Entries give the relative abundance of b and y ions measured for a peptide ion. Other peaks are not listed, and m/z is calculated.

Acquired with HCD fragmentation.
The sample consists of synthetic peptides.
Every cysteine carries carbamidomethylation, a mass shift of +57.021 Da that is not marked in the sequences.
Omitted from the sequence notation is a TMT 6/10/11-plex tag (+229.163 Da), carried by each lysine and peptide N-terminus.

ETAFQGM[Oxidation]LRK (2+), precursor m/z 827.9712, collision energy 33
359.21 77 b1
376.28 100 y1
460.26 42 b2
531.30 50 b3
532.38 12 y2
640.34 14 b9^2+
645.46 12 y3
648.87 32 y9^2+
678.37 27 b4
806.42 58 b5
849.52 14 y5
863.45 12 b6
977.58 8 y6
1124.64 12 y7
1195.68 10 y8
1279.67 7 b9
1296.73 20 y9

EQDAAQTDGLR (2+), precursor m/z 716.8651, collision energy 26
175.12 13 y1
345.22 100 y3
359.21 13 b1
460.25 2 y4
487.27 4 b2
602.30 58 b3
673.34 8 b4
689.36 2 y6
744.37 8 b5
760.39 4 y7
831.43 51 y8
872.43 9 b6
946.46 4 y9
973.48 4 b7
1074.52 11 y10
1088.51 85 b8
1145.53 6 b9
1258.61 9 b10

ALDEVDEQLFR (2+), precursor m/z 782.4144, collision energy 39
175.12 91 y1
301.21 94 b1
322.19 19 y2
414.29 33 b2
435.27 14 y3
529.32 92 b3
563.33 40 y4
658.36 63 b4
692.37 100 y5
757.43 29 b5
807.40 9 y6
872.46 64 b6
906.47 13 y7
1001.50 24 b7
1035.51 32 y8
1129.56 16 b8
1150.54 11 y9
1242.64 4 b9
1263.62 8 y10
1389.71 4 b10

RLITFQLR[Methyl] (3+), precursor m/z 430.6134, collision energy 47
189.13 100 y1
193.64 72 b1^2+
250.18 7 b2^2+
302.22 23 y2
306.72 7 b3^2+
357.25 14 b4^2+
386.27 18 b1
430.28 31 y3
430.78 6 b5^2+
494.81 4 b6^2+
499.36 9 b2
577.35 23 y4
612.44 2 b3
678.39 19 y5
713.49 6 b4
791.48 5 y6
860.56 4 b5
904.56 3 y7

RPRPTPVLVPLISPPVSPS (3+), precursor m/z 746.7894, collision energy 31
203.10 100 y2
290.13 38 y3
386.27 2 b1
486.26 3 y5
573.87 5 b8^2+
583.31 45 y6
623.40 25 b9^2+
670.34 5 y7
671.93 3 b10^2+
728.47 27 b11^2+
785.01 38 b12^2+
828.53 85 b13^2+
877.06 2 b14^2+
925.58 2 b15^2+
975.12 34 b16^2+
1018.63 45 b17^2+

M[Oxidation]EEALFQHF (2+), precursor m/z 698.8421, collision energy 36
166.09 2 y1
303.15 100 y2
377.21 6 b1
431.20 5 y3
506.25 6 b2
578.27 5 y4
635.29 21 b3
706.33 64 b4
762.39 1 y6
819.41 70 b5
966.48 27 b6
1020.48 1 y8
1094.54 15 b7